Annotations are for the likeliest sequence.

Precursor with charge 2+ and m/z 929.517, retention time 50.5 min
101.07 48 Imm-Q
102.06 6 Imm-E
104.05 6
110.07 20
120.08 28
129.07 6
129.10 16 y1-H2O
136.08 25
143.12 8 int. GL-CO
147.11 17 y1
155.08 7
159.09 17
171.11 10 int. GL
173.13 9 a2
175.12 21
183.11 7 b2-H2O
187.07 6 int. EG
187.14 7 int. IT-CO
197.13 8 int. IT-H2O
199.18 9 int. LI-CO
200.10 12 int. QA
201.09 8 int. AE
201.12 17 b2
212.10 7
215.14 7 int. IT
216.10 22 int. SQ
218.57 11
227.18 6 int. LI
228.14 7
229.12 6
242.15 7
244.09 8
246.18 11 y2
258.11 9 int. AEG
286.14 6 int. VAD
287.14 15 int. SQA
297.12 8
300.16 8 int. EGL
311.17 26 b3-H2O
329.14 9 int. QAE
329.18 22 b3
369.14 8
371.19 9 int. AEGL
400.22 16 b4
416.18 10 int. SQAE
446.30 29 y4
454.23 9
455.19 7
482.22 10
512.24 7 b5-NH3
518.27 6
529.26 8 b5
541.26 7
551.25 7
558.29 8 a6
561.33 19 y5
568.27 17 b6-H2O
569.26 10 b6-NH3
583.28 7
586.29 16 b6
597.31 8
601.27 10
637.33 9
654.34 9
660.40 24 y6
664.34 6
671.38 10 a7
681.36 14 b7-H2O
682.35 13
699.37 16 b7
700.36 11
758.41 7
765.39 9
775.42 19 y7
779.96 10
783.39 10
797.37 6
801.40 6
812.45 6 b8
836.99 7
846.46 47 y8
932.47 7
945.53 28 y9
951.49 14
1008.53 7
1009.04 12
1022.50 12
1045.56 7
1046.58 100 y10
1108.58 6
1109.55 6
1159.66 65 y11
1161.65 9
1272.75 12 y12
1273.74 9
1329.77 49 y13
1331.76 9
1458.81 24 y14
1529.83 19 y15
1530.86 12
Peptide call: LSQAEGLITVADVDSLVK
How sure: 99%
Modifications: none | Chemical formula: C81H140N20O29 | Cleavages seen: 15 of 17 | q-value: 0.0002 | Observed mass: 1857.019 Da

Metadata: Protease: trypsin. Instrument used: Q Exactive.